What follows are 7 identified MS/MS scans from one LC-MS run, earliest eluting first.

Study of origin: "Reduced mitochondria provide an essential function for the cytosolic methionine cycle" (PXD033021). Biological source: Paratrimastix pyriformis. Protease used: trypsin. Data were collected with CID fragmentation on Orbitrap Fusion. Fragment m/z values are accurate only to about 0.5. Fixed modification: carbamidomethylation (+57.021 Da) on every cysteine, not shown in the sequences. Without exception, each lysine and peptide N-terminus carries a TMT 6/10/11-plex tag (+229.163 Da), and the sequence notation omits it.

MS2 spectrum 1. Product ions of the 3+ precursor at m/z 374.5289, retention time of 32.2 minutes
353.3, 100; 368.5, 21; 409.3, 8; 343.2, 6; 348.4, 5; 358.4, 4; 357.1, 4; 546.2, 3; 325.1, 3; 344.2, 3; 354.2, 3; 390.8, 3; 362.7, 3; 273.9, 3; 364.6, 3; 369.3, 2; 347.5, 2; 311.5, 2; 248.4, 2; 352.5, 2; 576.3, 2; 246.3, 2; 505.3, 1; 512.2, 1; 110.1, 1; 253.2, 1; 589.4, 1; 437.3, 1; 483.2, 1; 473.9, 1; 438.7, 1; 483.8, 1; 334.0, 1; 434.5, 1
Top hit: QM[Oxidation]AHYAR
Confidence: 0.99
Mods: oxidation on M2 | Calculated mass: 1120.5651 Da | Explained intensity: 24% | Bonds covered: 3 of 6 | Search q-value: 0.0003 | Protein match: Glycine--tRNA ligase 1 (PAPYR_6672, A0ABQ8UJW9) | Taxon: Paratrimastix pyriformis
Interpreted peaks: [(368.5, "prec-H2O 3+"), (409.3, "y3"), (348.4, "b4-H2O 2+"), (358.4, "b1"), (357.1, "b4 2+"), (546.2, "y4"), (273.9, "y4 2+")]

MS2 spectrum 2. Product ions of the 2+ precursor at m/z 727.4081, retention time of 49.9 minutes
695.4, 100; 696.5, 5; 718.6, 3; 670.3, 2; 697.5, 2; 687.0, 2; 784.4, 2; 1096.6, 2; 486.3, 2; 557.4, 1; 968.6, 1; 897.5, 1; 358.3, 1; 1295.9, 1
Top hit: QQALSSSM[Oxidation]K
Confidence: 0.90
Mods: oxidation on M8 | Calculated mass: 1452.8012 Da | Explained intensity: 10% | Bonds covered: 4 of 8 | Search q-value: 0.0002 | Protein match: RRM domain-containing protein (PAPYR_10879, A0ABQ8U8U7) | Taxon: Paratrimastix pyriformis
Interpreted peaks: [(718.6, "prec-H2O 2+"), (670.3, "b4"), (1096.6, "y8"), (486.3, "b2"), (557.4, "b3"), (968.6, "y7"), (897.5, "y6")]

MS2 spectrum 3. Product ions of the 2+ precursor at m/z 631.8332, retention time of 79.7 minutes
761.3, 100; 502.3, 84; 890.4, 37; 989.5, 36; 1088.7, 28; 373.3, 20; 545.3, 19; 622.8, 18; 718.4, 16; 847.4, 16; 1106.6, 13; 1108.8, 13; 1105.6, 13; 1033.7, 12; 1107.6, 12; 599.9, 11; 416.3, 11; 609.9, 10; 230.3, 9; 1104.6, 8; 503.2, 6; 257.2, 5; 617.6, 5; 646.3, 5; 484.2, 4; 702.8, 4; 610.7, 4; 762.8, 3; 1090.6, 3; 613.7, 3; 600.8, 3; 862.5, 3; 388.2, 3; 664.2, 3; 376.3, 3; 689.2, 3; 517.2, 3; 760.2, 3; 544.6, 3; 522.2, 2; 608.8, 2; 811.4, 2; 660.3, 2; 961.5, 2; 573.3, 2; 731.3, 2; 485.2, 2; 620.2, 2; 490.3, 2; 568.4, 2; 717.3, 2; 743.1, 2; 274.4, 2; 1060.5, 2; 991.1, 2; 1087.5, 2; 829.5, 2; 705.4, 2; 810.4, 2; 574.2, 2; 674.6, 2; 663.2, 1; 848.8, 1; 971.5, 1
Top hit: WETDEVVR
Confidence: 0.99
Mods: only the fixed ones | Calculated mass: 1261.6506 Da | Explained intensity: 69% | Bonds covered: 7 of 7 | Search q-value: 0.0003 | Protein match: Alpha-1,4 glucan phosphorylase (PAPYR_3115, A0ABQ8UUU0) | Taxon: Paratrimastix pyriformis
Interpreted peaks: [(761.3, "b4"), (502.3, "y4"), (890.4, "b5"), (989.5, "b6"), (1088.7, "b7"), (373.3, "y3"), (545.3, "b2"), (622.8, "prec-H2O 2+"), (718.4, "y6"), (847.4, "y7"), (416.3, "b1"), (503.2, "y4 isotope"), (257.2, "y2-NH3"), (646.3, "b3"), (484.2, "y4-H2O"), (862.5, "a5"), (388.2, "a1"), (961.5, "a6"), (829.5, "y7-H2O"), (971.5, "b6-H2O")]

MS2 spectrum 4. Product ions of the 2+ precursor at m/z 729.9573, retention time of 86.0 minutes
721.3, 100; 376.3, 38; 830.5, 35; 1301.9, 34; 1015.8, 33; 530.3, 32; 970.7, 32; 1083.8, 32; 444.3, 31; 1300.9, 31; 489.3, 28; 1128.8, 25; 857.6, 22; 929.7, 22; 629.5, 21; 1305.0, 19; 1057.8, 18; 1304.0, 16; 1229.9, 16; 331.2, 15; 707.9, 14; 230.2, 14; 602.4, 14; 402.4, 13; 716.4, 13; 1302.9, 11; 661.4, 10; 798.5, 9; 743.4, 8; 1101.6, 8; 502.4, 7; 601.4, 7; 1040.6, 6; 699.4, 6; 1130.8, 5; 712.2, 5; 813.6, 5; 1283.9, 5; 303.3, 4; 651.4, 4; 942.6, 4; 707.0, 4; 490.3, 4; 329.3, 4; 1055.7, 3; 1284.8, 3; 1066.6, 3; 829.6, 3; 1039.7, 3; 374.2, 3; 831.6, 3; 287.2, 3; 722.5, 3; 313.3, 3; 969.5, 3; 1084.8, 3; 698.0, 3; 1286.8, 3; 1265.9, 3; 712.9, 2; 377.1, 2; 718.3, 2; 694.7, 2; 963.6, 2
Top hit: TAQVNNLLK
Confidence: 0.99
Mods: only the fixed ones | Calculated mass: 1457.8972 Da | Explained intensity: 62% | Bonds covered: 8 of 8 | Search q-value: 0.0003 | Protein match: Alpha amylase (PAPYR_4149, A0ABQ8UMR9) | Taxon: Paratrimastix pyriformis
Interpreted peaks: [(721.3, "prec-H2O 2+"), (376.3, "y1"), (830.5, "y5"), (530.3, "b3"), (970.7, "b7"), (1083.8, "b8"), (489.3, "y2"), (1128.8, "y8"), (857.6, "b6"), (929.7, "y6"), (629.5, "b4"), (1057.8, "y7"), (331.2, "b1"), (602.4, "y3"), (402.4, "b2"), (716.4, "y4"), (743.4, "b5"), (502.4, "a3"), (601.4, "a4"), (1040.6, "y7-NH3"), (813.6, "y5-NH3"), (303.3, "a1"), (942.6, "a7"), (490.3, "y2 isotope"), (1055.7, "a8"), (1066.6, "b8-NH3"), (829.6, "a6"), (374.2, "a2"), (831.6, "y5 isotope"), (1084.8, "b8 isotope")]

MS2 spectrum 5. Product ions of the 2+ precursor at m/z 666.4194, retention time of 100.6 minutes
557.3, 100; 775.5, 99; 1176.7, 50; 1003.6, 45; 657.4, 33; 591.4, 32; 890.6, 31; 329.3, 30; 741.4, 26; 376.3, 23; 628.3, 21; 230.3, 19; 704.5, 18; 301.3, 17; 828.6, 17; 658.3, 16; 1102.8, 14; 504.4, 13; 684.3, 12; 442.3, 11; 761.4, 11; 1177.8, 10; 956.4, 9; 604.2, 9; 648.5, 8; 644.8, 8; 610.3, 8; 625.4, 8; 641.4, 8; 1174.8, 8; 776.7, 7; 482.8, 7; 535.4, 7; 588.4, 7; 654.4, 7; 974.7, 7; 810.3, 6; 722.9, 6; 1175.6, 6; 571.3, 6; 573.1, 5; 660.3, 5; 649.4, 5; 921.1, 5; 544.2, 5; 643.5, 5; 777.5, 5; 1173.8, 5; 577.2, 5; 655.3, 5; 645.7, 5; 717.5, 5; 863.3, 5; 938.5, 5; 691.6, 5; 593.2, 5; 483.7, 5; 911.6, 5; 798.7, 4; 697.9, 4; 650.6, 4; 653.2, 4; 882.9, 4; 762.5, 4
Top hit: VLDALSQK
Confidence: 0.99
Mods: only the fixed ones | Calculated mass: 1330.8226 Da | Explained intensity: 60% | Bonds covered: 7 of 7 | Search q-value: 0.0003 | Protein match: 26S proteasome non-ATPase regulatory subunit 11 (PAPYR_1388, A0ABQ8UUI3) | Taxon: Paratrimastix pyriformis
Interpreted peaks: [(557.3, "b3"), (775.5, "y5"), (1003.6, "y7"), (657.4, "prec-H2O 2+"), (591.4, "y3"), (890.6, "y6"), (329.3, "b1"), (741.4, "b5"), (376.3, "y1"), (628.3, "b4"), (704.5, "y4"), (301.3, "a1"), (828.6, "b6"), (504.4, "y2"), (442.3, "b2"), (956.4, "b7"), (610.3, "b4-H2O"), (938.5, "b7-H2O")]

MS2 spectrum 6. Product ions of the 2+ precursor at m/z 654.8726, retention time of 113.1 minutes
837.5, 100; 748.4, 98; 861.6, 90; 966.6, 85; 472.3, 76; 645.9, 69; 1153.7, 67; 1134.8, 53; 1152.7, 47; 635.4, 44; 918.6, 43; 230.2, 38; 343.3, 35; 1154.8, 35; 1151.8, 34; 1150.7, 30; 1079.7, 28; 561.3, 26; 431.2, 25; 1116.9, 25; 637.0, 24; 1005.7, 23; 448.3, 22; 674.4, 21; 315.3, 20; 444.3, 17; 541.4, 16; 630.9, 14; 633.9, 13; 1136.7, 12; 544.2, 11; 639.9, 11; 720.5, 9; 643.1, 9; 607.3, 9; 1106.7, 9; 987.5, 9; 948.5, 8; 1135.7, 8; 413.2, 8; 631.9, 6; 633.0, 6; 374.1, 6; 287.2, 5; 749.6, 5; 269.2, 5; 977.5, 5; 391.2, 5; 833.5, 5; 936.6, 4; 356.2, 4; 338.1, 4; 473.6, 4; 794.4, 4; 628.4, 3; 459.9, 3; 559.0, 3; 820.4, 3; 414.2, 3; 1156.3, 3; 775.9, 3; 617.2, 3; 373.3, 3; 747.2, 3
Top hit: LEYLLGSER
Confidence: 0.99
Mods: only the fixed ones | Calculated mass: 1307.7288 Da | Explained intensity: 64% | Bonds covered: 8 of 8 | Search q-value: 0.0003 | Protein match: CBL-interacting protein kinase 23 (PAPYR_619, A0ABQ8UU28) | Taxon: Paratrimastix pyriformis
Interpreted peaks: [(837.5, "y7"), (748.4, "b4"), (861.6, "b5"), (966.6, "y8"), (472.3, "b2"), (645.9, "prec-H2O 2+"), (1134.8, "b8"), (635.4, "b3"), (918.6, "b6"), (343.3, "b1"), (561.3, "y5"), (431.2, "y4-NH3"), (1005.7, "b7"), (448.3, "y4"), (674.4, "y6"), (315.3, "a1"), (444.3, "a2"), (720.5, "a4"), (1106.7, "a8"), (948.5, "y8-H2O"), (1135.7, "b8 isotope"), (374.1, "y3-NH3"), (287.2, "y2-NH3"), (749.6, "b4 isotope"), (391.2, "y3"), (833.5, "a5"), (373.3, "y3-H2O")]

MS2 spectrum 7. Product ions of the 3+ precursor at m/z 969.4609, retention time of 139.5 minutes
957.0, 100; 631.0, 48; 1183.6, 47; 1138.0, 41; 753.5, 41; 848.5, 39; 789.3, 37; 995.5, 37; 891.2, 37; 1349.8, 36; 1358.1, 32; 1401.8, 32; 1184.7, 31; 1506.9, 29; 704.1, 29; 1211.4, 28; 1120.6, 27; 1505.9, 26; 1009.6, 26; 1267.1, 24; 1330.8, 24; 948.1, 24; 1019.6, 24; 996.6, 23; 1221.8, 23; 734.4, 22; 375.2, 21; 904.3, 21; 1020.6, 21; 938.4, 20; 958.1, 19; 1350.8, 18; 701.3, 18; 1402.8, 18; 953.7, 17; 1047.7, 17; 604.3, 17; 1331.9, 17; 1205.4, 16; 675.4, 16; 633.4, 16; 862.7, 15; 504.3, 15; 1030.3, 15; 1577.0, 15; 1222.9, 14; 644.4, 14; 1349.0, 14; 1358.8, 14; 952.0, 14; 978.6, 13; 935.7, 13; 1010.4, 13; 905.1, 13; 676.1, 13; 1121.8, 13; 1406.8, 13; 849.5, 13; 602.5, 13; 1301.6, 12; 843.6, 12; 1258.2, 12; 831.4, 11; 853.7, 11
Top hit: WEVNNFTTGAGVAM[Oxidation]GMFNTEESIR
Confidence: 0.98
Mods: oxidation on M14 | Calculated mass: 2905.3578 Da | Explained intensity: 58% | Bonds covered: 16 of 23 | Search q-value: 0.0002 | Protein match: Isocitrate dehydrogenase [NADP] (PAPYR_1538, A0ABQ8USP9) | Taxon: Paratrimastix pyriformis
Interpreted peaks: [(1183.6, "y10"), (753.5, "b12 2+"), (848.5, "y7"), (789.3, "b13 2+"), (995.5, "y8"), (891.2, "b15 2+"), (1349.8, "b10"), (1401.8, "y12"), (1184.7, "y10 isotope"), (1506.9, "b12 isotope"), (704.1, "b11 2+"), (1120.6, "b7"), (1505.9, "b12"), (1330.8, "y11"), (1019.6, "b6"), (996.6, "y8 isotope"), (1221.8, "b8"), (734.4, "y6"), (375.2, "y3"), (1350.8, "b10 isotope"), (701.3, "y12 2+"), (1402.8, "y12 isotope"), (1331.9, "y11 isotope"), (633.4, "y5"), (862.7, "b14 2+"), (504.3, "y4"), (1030.3, "b17 2+"), (1577.0, "b13"), (1222.9, "b8 isotope"), (644.4, "b3"), (978.6, "y8-NH3"), (935.7, "y18-H2O 2+"), (1121.8, "b7 isotope"), (1406.8, "b11"), (849.5, "y7 isotope"), (843.6, "y16 2+"), (853.7, "b14-H2O 2+")]